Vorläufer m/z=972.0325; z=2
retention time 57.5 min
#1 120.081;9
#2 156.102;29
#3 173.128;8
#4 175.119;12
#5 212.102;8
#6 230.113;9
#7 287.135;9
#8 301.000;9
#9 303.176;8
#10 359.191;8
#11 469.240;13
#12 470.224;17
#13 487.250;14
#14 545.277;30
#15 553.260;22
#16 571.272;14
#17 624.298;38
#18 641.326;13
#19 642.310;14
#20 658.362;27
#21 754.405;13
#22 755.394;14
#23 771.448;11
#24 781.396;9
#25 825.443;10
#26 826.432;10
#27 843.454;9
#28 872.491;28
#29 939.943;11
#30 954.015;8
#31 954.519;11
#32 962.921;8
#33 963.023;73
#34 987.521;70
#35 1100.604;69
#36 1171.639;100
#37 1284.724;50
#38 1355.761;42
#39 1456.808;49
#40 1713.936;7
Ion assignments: 1171.639 -> y10; 963.023 -> p-H2O++; 987.521 -> y8; 1100.604 -> y9; 1284.724 -> y11; 1456.808 -> y13; 1355.761 -> y12; 545.277 -> y4; 872.491 -> y7; 658.362 -> y5; 470.224 -> b4-NH3; 755.394 -> b7-NH3; 642.310 -> b6-NH3; 571.272 -> b5-NH3; 487.250 -> b4; 754.405 -> b7-H2O; 469.240 -> b4-H2O; 641.326 -> b6-H2O; 175.119 -> y1; 771.448 -> y6; 825.443 -> b8-H2O; 826.432 -> b8-NH3; 230.113 -> b2; 287.135 -> b3; 843.454 -> b8; 359.191 -> int. TGK[Lactyl]; 212.102 -> b2-H2O; 303.176 -> y2; 1713.936 -> y15
Best candidate: QTGK[Lactyl]TALAIDTIINQQR - 0.90
Monoisotopic mass: 1942.0484 Da; Mass error: +1.1 ppm; Bond coverage: 14 of 16; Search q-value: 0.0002; Protein: ATP synthase subunit alpha (LOC113206634, A0A482JNV8)

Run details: Taxonomy: Frankliniella sp. BIOUG14947-G11. Experimental condition: material: whole insect; extract: anti-lactyllysine immunoaffinity enrichment. Digestion: trypsin. Mass spectrometer Q Exactive HF, fragmentation HCD.